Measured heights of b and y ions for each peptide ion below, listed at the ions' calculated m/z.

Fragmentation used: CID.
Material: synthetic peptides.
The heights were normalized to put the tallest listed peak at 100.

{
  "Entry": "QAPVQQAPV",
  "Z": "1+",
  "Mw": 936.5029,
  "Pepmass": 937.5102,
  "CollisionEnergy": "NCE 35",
  "data": [[396.22, 4.0, "b4+"], [524.28, 36.0, "b5+"], [542.29, 5.3, "y5+"], [652.34, 17.3, "b6+"], [723.38, 100.0, "b7+"], [738.41, 49.3, "y7+"], [809.45, 2.7, "y8+"], [820.43, 8.0, "b8+"]]
}

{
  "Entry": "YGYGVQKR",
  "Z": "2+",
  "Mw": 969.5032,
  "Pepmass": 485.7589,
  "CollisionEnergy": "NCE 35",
  "data": [[175.12, 15.0, "y1+"], [221.09, 14.0, "b2+"], [265.67, 1.0, "y4++"], [294.18, 11.0, "y5++"], [303.21, 11.0, "y2+"], [375.72, 100.0, "y6++"], [384.16, 7.0, "b3+"], [398.70, 1.0, "b7++"], [404.23, 89.0, "y7++"], [431.27, 37.0, "y3+"], [441.18, 7.0, "b4+"], [530.34, 18.0, "y4+"], [540.25, 4.0, "b5+"], [587.36, 80.0, "y5+"], [668.30, 3.0, "b6+"], [750.43, 21.0, "y6+"], [796.40, 4.0, "b7+"], [807.45, 15.0, "y7+"]]
}

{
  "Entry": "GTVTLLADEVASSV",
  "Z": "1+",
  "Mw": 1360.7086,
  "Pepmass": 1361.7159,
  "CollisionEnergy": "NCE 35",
  "data": [[656.40, 10.9, "b7+"], [706.33, 6.5, "y7+"], [771.42, 6.5, "b8+"], [777.36, 8.7, "y8+"], [890.45, 6.5, "y9+"], [900.47, 43.5, "b9+"], [999.54, 80.4, "b10+"], [1003.53, 4.3, "y10+"], [1070.57, 100.0, "b11+"], [1104.58, 4.3, "y11+"], [1157.60, 82.6, "b12+"], [1244.64, 65.2, "b13+"]]
}

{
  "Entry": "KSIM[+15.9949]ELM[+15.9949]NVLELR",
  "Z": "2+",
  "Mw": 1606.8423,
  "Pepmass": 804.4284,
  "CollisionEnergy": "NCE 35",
  "data": [[288.20, 18.0, "y2+"], [329.22, 2.0, "b3+"], [417.25, 10.0, "y3+"], [433.21, 2.0, "b7++"], [476.25, 1.0, "b4+"], [530.33, 17.0, "y4+"], [539.77, 2.0, "b9++"], [596.31, 1.0, "b10++"], [605.30, 5.0, "b5+"], [629.40, 7.0, "y5+"], [640.32, 5.0, "y10++"], [660.83, 2.0, "b11++"], [696.86, 3.0, "y11++"], [717.37, 3.0, "b12++"], [718.38, 9.0, "b6+"], [740.38, 100.0, "y12++"], [743.44, 17.0, "y6+"], [865.42, 2.0, "b7+"], [890.48, 18.0, "y7+"], [979.46, 3.0, "b8+"], [1003.56, 14.0, "y8+"], [1078.53, 5.0, "b9+"], [1132.60, 16.0, "y9+"], [1191.61, 6.0, "b10+"], [1279.64, 7.0, "y10+"], [1320.65, 13.0, "b11+"], [1392.72, 2.0, "y11+"], [1433.74, 4.0, "b12+"], [1479.75, 9.0, "y12+"]]
}

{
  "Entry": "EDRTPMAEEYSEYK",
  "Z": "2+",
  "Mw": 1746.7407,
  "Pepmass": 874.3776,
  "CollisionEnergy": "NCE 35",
  "data": [[310.18, 27.0, "y2+"], [401.18, 10.0, "b3+"], [439.22, 3.0, "y3+"], [465.70, 1.0, "b8++"], [474.20, 2.0, "y7++"], [502.23, 6.0, "b4+"], [509.72, 2.0, "y8++"], [526.25, 13.0, "y4+"], [530.22, 3.0, "b9++"], [599.28, 5.0, "b5+"], [611.76, 4.0, "b10++"], [623.77, 56.0, "y10++"], [655.27, 5.0, "b11++"], [674.29, 2.0, "y11++"], [689.31, 24.0, "y5+"], [719.79, 3.0, "b12++"], [730.32, 12.0, "b6+"], [752.34, 100.0, "y12++"], [801.36, 22.0, "b7+"], [809.86, 98.0, "y13++"], [818.36, 18.0, "y6+"], [930.40, 25.0, "b8+"], [947.40, 10.0, "y7+"], [1018.44, 10.0, "y8+"], [1059.44, 34.0, "b9+"], [1149.48, 2.0, "y9+"], [1222.50, 22.0, "b10+"], [1246.53, 22.0, "y10+"], [1309.54, 13.0, "b11+"], [1347.58, 12.0, "y11+"], [1438.58, 67.0, "b12+"], [1601.64, 21.0, "b13+"]]
}